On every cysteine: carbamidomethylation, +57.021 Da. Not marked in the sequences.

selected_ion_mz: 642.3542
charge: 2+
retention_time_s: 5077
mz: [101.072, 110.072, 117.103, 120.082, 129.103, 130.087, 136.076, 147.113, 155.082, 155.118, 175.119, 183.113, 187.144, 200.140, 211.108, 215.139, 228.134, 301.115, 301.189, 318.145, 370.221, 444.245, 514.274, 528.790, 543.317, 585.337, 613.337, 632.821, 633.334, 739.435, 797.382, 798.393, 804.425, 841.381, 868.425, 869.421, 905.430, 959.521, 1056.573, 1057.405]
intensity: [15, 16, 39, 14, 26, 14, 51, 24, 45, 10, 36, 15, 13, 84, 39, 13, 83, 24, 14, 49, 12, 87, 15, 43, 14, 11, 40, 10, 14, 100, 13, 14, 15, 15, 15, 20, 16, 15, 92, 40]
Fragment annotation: 147.11 -> y1 +K, 444.25 -> y4 +PAE, 543.32 -> y5 +V, 739.44 -> y7 +PV, 370.22 -> y7^2, 959.52 -> y9 +GY, 1056.57 -> y10 +P, 528.79 -> y10^2, 228.13 -> b2 +VQ, 129.10 -> y1-18, 130.09 -> y1-17, 211.11 -> b2-17, 200.14 -> a2, 155.08 -> internal-PG, 318.15 -> internal-PGY, 613.34 -> internal-PGYPVV, 101.07 -> imm(Q), 136.08 -> imm(Y)
ID: VQPGYPVVPAEK
Certainty: confident
Competing matches: n/a
Modifications: none | Calculated mass: 1282.6921 Da | Matched intensity: 68% | Bonds covered: 6 of 11 | Protein match: A-kinase anchor protein 1, mitochondrial (AKAP1, Q92667) | Organism: Homo sapiens | Precursor neutral mass: 1282.694 Da

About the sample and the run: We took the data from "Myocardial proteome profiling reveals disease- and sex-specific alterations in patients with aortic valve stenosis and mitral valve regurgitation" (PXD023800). Sample from Homo sapiens. Experimental condition: run type: pooled QC; method: Q Exactive HF-X, label-free data-dependent acquisition, unfractionated. Cleaved with trypsin. MS/MS fragmentation: HCD.